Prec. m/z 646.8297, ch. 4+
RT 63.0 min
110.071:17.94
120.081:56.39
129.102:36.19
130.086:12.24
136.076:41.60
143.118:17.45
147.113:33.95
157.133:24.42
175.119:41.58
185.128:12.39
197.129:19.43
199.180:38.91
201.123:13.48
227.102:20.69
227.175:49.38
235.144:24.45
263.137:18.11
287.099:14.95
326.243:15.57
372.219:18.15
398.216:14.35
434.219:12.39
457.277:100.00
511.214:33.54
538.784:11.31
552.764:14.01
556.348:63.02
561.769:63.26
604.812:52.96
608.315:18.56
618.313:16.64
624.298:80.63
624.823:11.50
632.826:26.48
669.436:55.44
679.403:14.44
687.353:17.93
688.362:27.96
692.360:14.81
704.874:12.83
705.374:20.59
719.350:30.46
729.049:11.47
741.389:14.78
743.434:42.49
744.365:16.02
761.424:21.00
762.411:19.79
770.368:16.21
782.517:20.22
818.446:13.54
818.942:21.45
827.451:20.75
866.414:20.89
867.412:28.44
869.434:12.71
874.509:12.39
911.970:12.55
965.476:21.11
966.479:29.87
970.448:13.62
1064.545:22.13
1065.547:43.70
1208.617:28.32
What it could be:
  YVLGQNSPPFSSVPEIVHHYASR | probable
Calculated monoisotopic mass: 2583.2870 Da; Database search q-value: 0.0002; Neutral mass: 2583.290 Da
Fragment matches: 175.12: y1, 770.37: y6, 869.43: y7, 1208.62: y10, 604.81: y10++, 741.39: y13++, 911.97: y16++, 608.32: y16+++, 263.14: b2, 744.37: b7-H2O, 235.14: a2, 110.07: H immonium, 120.08: F immonium, 136.08: Y immonium

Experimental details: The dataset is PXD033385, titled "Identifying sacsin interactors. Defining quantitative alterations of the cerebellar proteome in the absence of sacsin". Species in the dataset: Homo sapiens and Mus musculus. Experimental condition: strain: C57BL/6; material: cerebellum; genotype: Sacs knockout; extract: whole tissue lysate (8 M urea); method: Orbitrap Exploris 480. Protease used: trypsin. Fragmented using HCD.